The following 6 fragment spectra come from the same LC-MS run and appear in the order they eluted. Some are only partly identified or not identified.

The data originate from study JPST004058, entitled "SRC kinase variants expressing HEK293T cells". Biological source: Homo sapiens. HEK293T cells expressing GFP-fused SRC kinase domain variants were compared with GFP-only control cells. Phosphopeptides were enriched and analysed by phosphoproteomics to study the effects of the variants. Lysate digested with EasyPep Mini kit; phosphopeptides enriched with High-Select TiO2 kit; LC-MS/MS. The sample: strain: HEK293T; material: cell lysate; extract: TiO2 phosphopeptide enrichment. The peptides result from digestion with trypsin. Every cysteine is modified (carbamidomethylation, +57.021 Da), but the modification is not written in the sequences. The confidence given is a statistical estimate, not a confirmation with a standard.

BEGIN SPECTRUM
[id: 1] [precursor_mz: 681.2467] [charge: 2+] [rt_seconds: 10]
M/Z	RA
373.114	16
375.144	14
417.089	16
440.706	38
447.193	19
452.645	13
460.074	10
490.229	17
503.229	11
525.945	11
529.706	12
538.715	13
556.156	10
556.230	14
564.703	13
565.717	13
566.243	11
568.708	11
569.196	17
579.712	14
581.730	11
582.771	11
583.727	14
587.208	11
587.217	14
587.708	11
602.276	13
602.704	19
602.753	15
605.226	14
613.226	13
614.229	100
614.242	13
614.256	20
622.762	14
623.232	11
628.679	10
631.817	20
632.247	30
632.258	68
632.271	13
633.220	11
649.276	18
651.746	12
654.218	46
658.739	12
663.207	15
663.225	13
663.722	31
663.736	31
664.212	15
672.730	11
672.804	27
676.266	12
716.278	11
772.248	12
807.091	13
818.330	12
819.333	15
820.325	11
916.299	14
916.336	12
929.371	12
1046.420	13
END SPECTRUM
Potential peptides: {"TSQEGSS(ph)DDAER": 0.75, "TSQEGS(ph)SDDAER": 0.15}
The doubt is over which residue is modified.
Species: Homo sapiens
Identified fragments for the first candidate:
490.229  y4
772.248  y6
916.299  y8
587.208  y10²⁺
818.330  y8-H3PO4
581.730  y11-H3PO4²⁺
632.258  prec-H3PO4²⁺
672.730  prec-NH3²⁺
587.708  y10²⁺ 13C

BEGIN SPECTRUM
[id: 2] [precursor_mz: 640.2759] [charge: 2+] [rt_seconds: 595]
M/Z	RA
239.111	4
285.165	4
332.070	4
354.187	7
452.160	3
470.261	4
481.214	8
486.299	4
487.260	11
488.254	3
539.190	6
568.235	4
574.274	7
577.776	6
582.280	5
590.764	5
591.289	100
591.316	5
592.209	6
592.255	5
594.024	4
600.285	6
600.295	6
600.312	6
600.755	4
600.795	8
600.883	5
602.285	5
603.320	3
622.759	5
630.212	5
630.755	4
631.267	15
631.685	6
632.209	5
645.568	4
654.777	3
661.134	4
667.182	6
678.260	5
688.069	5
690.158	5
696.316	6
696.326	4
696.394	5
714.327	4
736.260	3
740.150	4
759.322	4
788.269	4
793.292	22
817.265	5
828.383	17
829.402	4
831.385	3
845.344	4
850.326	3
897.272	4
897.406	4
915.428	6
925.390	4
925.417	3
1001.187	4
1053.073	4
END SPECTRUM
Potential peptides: {"GARS(ph)PEDGPSAR": 0.90}
Calculated mass: 1278.5354 Da; Matched intensity: 44%; Species: Homo sapiens; Residues the ladder does not order: G1-R3, P5-E6, G8-R12
Identified fragments:
487.260  y5
602.285  y6
828.383  y8
285.165  b3
452.160  b4
678.260  b6
793.292  b7
897.406  y9-H3PO4
354.187  b4-H3PO4
591.289  prec-H3PO4²⁺
631.267  prec-H2O²⁺

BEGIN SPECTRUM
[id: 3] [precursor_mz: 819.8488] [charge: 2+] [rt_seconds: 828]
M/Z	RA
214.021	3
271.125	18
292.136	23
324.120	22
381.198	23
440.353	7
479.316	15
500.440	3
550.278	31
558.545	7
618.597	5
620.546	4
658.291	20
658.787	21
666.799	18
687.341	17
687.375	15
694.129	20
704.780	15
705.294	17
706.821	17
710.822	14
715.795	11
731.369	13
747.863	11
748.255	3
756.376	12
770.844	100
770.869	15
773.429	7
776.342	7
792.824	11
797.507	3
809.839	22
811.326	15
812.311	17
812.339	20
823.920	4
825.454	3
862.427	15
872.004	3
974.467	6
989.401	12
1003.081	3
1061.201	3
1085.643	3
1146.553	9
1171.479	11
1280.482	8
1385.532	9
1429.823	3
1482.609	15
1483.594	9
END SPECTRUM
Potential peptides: {"RPPKS(ph)PEEEGQMSS": 0.80, "RPPKSPEEEGQMS(ph)S": 0.10}
The doubt is over which residue is modified.
Species: Homo sapiens
Identified fragments for the first candidate:
324.120  y3
1385.532  y12
1482.609  y13
479.316  b4
658.291  b11²⁺
770.869  prec-H3PO4²⁺
811.326  prec-NH3²⁺
658.787  b11²⁺ 13C

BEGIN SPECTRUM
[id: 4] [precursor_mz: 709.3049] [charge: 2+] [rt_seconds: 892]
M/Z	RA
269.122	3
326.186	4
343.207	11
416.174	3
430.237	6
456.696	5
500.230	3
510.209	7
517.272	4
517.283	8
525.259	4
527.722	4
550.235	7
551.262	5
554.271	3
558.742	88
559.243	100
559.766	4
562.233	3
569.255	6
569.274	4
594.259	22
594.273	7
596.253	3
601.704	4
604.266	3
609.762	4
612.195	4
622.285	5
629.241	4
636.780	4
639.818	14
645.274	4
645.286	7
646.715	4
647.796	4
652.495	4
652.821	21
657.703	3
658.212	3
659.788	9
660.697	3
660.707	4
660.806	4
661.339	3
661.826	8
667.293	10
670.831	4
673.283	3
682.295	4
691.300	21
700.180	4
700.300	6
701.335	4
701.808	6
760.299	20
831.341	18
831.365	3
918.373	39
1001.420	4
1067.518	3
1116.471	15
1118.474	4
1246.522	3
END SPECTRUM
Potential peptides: {"ETAPTSAY(ph)SSPAR": 0.99}
Calculated mass: 1416.5922 Da; Matched intensity: 60%; Species: Homo sapiens; Residues the ladder does not order: E1-T2, P11-R13
Identified fragments:
343.207  y3
430.237  y4
517.272  y5
760.299  y6
831.341  y7
416.174  y7²⁺
918.373  y8
510.209  y9²⁺
1116.471  y10
558.742  y10²⁺
594.259  y11²⁺
500.230  b5
326.186  y3-NH3
1001.420  y9-H2O
550.235  y10-NH3²⁺
569.255  b6-H2O
700.300  prec-H2O²⁺
559.243  y10²⁺ 13C

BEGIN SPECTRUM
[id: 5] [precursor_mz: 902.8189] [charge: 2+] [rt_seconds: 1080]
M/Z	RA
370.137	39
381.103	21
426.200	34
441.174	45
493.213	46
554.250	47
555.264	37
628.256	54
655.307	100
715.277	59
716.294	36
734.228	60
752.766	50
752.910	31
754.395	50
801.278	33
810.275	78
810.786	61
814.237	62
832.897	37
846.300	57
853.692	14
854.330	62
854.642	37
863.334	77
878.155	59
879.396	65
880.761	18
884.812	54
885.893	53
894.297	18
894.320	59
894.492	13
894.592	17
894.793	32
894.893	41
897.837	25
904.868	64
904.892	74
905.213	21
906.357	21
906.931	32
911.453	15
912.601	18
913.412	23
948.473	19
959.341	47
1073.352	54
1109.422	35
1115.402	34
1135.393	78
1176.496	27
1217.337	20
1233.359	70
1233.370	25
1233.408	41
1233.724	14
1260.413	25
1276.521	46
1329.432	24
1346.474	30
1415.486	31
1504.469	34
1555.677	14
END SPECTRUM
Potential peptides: {"NADGTICY(ph)DSTHY(ph)K": 0.80, "NADGTICY(ph)DS(ph)THYK": 0.05, "NADGTICYDS(ph)THY(ph)K": 0.05}
The doubt is over which residue is modified.
Species: Homo sapiens
Identified fragments for the first candidate:
628.256  y4
715.277  y5
1073.352  y7
1233.370  y8
1346.474  y9
752.766  y11²⁺
810.275  y12²⁺
1415.486  b12
1329.432  y9-NH3
801.278  y12-H2O²⁺
441.174  b5-H2O
554.250  b6-H2O
1260.413  b11-H2O
894.297  prec-NH3²⁺

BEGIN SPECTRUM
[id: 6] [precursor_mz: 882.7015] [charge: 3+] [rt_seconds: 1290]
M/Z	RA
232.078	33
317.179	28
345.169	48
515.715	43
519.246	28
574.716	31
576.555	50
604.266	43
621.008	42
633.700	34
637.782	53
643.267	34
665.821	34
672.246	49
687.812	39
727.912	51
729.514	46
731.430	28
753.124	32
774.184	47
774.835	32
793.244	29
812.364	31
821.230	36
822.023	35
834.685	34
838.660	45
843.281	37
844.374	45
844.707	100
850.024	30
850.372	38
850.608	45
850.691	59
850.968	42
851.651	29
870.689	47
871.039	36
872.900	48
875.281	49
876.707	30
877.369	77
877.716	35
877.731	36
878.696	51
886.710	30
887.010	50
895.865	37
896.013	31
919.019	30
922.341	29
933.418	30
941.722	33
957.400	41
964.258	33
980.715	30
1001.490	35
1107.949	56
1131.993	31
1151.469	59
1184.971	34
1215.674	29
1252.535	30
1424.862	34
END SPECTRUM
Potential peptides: {"GSSLSSESS(ph)PVSSPATNHSS(ph)PASTPK": 0.15, "GSSLSSESS(ph)PVSSPATNHSSPAST(ph)PK": 0.10, "GSSLSSESS(ph)PVSSPATNHSSPAS(ph)TPK": 0.05, "GSSLSSESS(ph)PVSSPATNHS(ph)SPASTPK": 0.05}
The doubt is over which residue is modified.
Identified fragments for the first candidate:
687.812  y13²⁺
774.835  y15²⁺
872.900  y17²⁺
519.246  b6
1107.949  b22²⁺
1151.469  b23²⁺
876.707  prec-H2O³⁺